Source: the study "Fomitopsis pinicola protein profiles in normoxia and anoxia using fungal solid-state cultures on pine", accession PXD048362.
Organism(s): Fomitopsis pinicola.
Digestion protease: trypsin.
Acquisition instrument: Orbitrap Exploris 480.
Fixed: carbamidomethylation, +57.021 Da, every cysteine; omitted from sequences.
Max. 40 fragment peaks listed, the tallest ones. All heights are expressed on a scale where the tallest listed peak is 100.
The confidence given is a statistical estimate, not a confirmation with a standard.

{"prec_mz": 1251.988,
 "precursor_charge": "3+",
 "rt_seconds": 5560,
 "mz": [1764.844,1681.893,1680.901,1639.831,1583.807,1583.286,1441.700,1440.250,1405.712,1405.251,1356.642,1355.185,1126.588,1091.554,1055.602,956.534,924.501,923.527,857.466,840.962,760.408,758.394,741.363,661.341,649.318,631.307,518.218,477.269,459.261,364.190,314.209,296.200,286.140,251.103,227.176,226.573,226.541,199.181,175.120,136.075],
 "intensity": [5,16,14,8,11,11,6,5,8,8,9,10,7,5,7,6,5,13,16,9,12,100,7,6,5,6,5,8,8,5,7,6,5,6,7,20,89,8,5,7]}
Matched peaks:
imm. Y	136.075
y(1)	175.120
a(2)	199.181
b(2)	227.176
int SY	251.103
int LGD	286.140
b(3)-H2O	296.200
b(3)	314.209
int LSY	364.190
b(4)-H2O	459.261
b(4)	477.269
y(5)	661.341
y(6)-NH3	741.363
y(6)	758.394
y(15)++	840.962
y(7)	857.466
y(8)	956.534
y(9)	1055.602
y(26)++	1355.185
y(28)++	1440.250
y(15)	1680.901
y(15) isotope	1681.893
Putative peptide: LLSYLGDLAVNGSSIAGQQGEPGLKDDVVVPPFQNR [90%]
Mods: none; Formula: C166H265N45O54; Matched intensity: 54%; Backbone bonds with an ion: 12 of 35; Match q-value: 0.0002; Measured neutral mass: 3752.942 Da